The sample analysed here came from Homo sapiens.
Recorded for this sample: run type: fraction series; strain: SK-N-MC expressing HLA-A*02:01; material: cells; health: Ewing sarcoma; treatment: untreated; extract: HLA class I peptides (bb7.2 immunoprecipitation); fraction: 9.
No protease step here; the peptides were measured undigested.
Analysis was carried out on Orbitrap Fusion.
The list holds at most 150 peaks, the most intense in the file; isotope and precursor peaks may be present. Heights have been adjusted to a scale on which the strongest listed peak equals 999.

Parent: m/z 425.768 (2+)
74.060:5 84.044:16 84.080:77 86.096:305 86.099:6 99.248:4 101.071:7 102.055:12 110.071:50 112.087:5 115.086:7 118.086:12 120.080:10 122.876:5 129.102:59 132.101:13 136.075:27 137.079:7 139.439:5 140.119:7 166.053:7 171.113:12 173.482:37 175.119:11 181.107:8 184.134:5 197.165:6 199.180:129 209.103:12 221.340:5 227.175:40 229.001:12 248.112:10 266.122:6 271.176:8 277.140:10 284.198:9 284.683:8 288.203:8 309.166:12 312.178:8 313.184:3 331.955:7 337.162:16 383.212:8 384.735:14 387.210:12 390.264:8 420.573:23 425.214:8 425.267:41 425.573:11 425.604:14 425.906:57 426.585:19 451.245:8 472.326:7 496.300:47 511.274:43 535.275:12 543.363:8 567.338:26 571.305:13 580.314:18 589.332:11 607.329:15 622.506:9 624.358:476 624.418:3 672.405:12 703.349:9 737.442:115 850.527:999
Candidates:
1. LLGAAHRL - firm
PTMs: none
Calculated monoisotopic mass: 849.5185 Da
Cleavages seen: 6 of 7
Protein's organism: Homo sapiens
Marked peaks:
ion	m/z
imm. L/I	86.10
imm. H	110.07
imm. R-NH3	112.09
y1	132.10
internal-LG	171.11
internal-AH-CO	181.11
a2	199.18
internal-AH	209.10
b2	227.18
y2-NH3	271.18
b3	284.20
y2	288.20
internal-GAAH	337.16
y4	496.30
y5	567.34
y6-NH3	607.33
y6	624.36
y7	737.44
precursor	850.53